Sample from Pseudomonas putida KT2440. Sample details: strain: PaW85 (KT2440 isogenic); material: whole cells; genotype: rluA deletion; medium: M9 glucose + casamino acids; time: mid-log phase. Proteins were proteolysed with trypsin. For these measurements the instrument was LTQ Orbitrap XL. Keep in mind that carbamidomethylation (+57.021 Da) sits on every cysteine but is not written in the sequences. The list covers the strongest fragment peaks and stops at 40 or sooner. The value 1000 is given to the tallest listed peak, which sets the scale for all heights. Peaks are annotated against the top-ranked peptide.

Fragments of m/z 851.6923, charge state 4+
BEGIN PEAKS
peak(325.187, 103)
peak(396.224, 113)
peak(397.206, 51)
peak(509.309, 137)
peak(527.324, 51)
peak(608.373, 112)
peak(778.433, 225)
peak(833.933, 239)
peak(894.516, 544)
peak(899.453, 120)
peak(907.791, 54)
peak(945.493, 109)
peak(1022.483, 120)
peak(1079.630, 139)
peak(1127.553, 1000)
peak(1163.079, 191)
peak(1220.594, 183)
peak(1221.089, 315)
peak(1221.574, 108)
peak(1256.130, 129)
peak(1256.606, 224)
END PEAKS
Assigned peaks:
y_8+ 894.516
y_16++ 833.933
y_17++ 899.453
y_19++ 1022.483
y_21++ 1127.553
y_22++ 1163.079
y_23++ 1220.594
y_24++ 1256.130
y_26+++ 907.791
b_6+ 527.324
b_12+ 1079.630
b_4-H2O+ 325.187
b_5-H2O+ 396.224
b_6-H2O+ 509.309
b_7-H2O+ 608.373
int. PLAD 397.206
y_23++ iso1 1221.089
Best match: AGTIALVGPLADAPIDMMGSWAADGKPVHSVTVR, probability 0.90
PTMs: none; Chemical formula: C150H243N41O45S2; Theoretical neutral mass: 3402.7428 Da; Share of listed intensity explained: 84%; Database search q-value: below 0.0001; Protein: Periplasmic beta-glucosidase (bglX, Q88N13); Protein positions: 405-438; Species: Pseudomonas putida; Measured neutral mass: 3402.740 Da